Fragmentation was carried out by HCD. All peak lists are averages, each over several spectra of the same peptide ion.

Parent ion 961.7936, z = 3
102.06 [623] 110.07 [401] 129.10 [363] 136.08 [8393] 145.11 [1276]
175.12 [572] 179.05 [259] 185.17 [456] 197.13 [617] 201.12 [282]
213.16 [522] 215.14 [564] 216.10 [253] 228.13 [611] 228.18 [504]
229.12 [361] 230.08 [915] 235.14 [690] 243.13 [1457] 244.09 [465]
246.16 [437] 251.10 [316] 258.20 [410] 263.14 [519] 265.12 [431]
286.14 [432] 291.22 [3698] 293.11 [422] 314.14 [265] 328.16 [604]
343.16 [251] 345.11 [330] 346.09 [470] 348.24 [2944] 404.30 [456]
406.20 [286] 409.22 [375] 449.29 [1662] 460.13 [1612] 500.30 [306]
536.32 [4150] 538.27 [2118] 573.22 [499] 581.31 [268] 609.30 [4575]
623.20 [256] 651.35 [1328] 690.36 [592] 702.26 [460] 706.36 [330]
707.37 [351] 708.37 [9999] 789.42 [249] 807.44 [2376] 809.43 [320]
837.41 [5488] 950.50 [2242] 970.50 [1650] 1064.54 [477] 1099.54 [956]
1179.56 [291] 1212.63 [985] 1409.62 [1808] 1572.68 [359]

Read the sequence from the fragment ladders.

The precursor ion at m/z 961.7936 carries charge 3+, so its neutral mass is 2882.359 Da.

With water plus a proton (19.018) as the starting point, the y ladder from the C-terminus reads:
y1 291.22: +272.20 = K(+144.10)
y2 348.24: +57.02 = G
y3 449.29: +101.05 = T
y4 536.32: +87.03 = S
y5 651.35: +115.03 = D
y(n) 807.44: +156.09 = a gap (could be R, or G + V, in either order)
y(n) 970.50: +163.06 = Y
y(n) 1099.54: +129.04 = E
y(n) 1212.63: +113.09 = L/I
Beyond the last y ion, up to the whole peptide (MH+): 1670.74 = a gap (residues unknown)

We read the b series from the N-terminus, starting from a proton (1.007):
b1 246.16: +245.15 = T with the terminal +144.10
b2 409.22: +163.06 = Y
b3 538.27: +129.05 = E
b4 609.30: +71.03 = A
b5 708.37: +99.07 = V
b6 837.41: +129.04 = E
b7 950.50: +113.09 = L/I
b8 1064.54: +114.04 = N
b9 1179.56: +115.02 = D
b11 1409.62: +230.06 = possibly D + D
b12 1572.68: +163.06 = Y

Joining the ladders at b 1572.68 and y 1212.63: 99.06 = V

Together the steps give [iTRAQ4plex]-TYEAVELND[230.06]YVLEY[156.09]DSTGK[iTRAQ4plex], with each open stretch written as its mass. Leu and Ile weigh the same, so both are written L.

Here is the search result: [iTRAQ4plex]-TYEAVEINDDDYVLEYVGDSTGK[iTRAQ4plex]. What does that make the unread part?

- DD: calculated 230.054, observed 230.06
- VG: calculated 156.090, observed 156.09
Whole peptide: calculated 2882.359 Da, measured 2882.359.

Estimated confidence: high, 99%
What each peak is: E immonium (102.06); Y immonium (136.08); intact tag (145.11); internal-VL-28 (185.17); internal-VE-28 (201.12); internal-VL (213.16); internal-EI-28 (215.14); internal-IN (228.13); internal-VE (229.12); internal-ND (230.08); internal-YV-28 (235.14); internal-EI (243.13); b_1 (246.16); internal-YV (263.14); internal-YE-28 (265.12); y_1 (291.22); internal-YE (293.11); internal-IND (343.16); internal-NDD (345.11); internal-DDD (346.09); y_2 (348.24); internal-LEY (406.20); b_2 (409.22); y_3 (449.29); internal-NDDD (460.13); y_4 (536.32); b_3 (538.27); a_4 (581.31); b_4 (609.30); y_5 (651.35); b_5-18 (690.36); b_5 (708.37); y_7-18 (789.42); y_7 (807.44); a_6 (809.43); b_6 (837.41); b_7 (950.50); y_8 (970.50); b_8 (1064.54); y_9 (1099.54); b_9 (1179.56); y_10 (1212.63); b_11 (1409.62); b_12 (1572.68)